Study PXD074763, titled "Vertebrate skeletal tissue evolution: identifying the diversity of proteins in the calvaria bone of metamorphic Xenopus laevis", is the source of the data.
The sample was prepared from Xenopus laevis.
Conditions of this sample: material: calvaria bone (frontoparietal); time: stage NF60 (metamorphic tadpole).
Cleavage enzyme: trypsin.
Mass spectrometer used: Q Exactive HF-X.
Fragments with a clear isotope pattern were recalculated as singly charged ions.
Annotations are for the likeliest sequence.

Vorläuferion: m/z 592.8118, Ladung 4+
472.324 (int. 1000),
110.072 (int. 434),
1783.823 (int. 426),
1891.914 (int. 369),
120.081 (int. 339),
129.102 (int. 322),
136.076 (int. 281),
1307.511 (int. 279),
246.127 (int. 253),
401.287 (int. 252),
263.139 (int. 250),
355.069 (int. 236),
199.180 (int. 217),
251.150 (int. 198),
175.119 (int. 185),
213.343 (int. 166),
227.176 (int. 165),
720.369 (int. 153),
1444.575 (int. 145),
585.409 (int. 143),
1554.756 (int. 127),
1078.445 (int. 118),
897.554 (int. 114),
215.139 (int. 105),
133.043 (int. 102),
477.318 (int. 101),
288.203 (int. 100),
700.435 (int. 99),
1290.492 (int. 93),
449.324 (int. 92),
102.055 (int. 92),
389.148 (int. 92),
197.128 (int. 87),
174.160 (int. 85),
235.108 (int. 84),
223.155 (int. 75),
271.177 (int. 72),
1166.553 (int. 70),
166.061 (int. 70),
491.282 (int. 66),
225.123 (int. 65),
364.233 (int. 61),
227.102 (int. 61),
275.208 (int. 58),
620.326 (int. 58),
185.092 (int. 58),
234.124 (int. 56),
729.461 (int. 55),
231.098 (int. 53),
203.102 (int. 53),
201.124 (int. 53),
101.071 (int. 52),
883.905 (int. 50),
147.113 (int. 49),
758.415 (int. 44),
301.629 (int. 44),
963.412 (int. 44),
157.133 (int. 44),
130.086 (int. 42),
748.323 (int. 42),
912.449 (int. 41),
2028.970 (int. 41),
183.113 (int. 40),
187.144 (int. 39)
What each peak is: 102.055 imm. E | 110.072 imm. H | 136.076 imm. Y | 175.119 y1 | 199.180 a2 | 223.155 internal IH-CO | 227.102 internal PE | 227.176 b2 | 251.150 internal IH | 271.177 y2-NH3 | 288.203 y2 | 364.233 internal IIH | 401.287 y3 | 449.324 a4 | 472.324 y4 | 477.318 b4 | 585.409 y5 | 700.435 y6 | 720.369 b12 2+ | 748.323 internal PEYRSD | 883.905 b15-NH3 2+ | 1554.756 b13 | 1783.823 b15 | 1891.914 y16 | 2028.970 y17
Top hit: IIIHPEYRSDTNDNDIALLR [very strong]
Calculated monoisotopic mass: 2367.2183 Da; Order taken from the database: P5-N12